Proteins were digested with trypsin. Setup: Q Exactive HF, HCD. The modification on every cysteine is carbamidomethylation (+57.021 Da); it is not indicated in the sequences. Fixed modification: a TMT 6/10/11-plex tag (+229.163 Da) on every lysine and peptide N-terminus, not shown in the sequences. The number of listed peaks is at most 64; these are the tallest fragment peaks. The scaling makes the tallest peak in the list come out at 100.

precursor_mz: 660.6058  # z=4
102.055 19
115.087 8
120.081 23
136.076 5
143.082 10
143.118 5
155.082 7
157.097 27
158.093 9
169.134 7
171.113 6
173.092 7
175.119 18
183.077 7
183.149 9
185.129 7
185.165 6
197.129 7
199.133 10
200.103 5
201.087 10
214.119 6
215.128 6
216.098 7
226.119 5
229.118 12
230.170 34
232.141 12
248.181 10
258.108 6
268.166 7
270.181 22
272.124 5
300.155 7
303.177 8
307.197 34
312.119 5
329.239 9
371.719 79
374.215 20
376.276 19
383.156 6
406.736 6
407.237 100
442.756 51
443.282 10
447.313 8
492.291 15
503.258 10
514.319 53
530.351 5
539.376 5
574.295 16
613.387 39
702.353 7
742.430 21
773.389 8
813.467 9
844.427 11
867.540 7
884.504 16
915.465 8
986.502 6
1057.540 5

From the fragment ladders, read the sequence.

Precursor neutral mass is 2638.394 Da (m/z 660.6058, charge state 4+).

y ladder as read from the C-terminus, with water plus a proton (19.018) as the base:
y1 175.119: +156.101 = R
y2 232.141: +57.022 = G
y3 303.177: +71.036 = A
y4 374.215: +71.038 = A
y5 503.258: +129.043 = E
y6 574.295: +71.037 = A
y7 702.353: +128.058 = Q
y8 773.389: +71.036 = A
y9 844.427: +71.038 = A
y10 915.465: +71.038 = A
y11 986.502: +71.037 = A
y12 1057.540: +71.038 = A
From the end of the y ladder to the whole peptide (MH+): 1581.86 = unidentified residues

In the b series, reading runs from the N-terminus and begins at a proton (1.007):
b ion 443.282: +442.275 = a gap that may be G + R, or N + V, after taking off the terminal +229.16 (this step gives no order)
b ion 514.319: +71.037 = A
b ion 613.387: +99.068 = V
b ion 742.430: +129.043 = E
b ion 813.467: +71.037 = A
b ion 884.504: +71.037 = A

From b 884.504, y 1057.540 and the neutral mass: 698.36 = unidentified residues

Putting the steps together: [442.275 Da]AVEAA[698.36 Da]AAAAAQAEAAGR. This is not a full sequence.

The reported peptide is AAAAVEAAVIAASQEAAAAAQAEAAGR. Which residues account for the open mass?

- [+229.1629]-AAA: calculated 442.274, observed 442.275
- VIAASQE: calculated 698.360, observed 698.36
Whole peptide: calculated 2638.388 Da, measured 2638.394.

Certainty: 99%
Ion assignments: y1 = 175.119; y2 = 232.141; y3 = 303.177; y4 = 374.215; y5 = 503.258; y6 = 574.295; y7 = 702.353; y8 = 773.389; y9 = 844.427; y10 = 915.465; y11 = 986.502; y12 = 1057.540; b3 = 443.282; b4 = 514.319; b5 = 613.387; b6 = 742.430; b7 = 813.467; b8 = 884.504; y1-NH3 = 158.093; int AAG = 200.103; int AAA = 214.119; int EAA = 272.124; int AVE = 300.155; immonium E = 102.055; intact tag = 230.170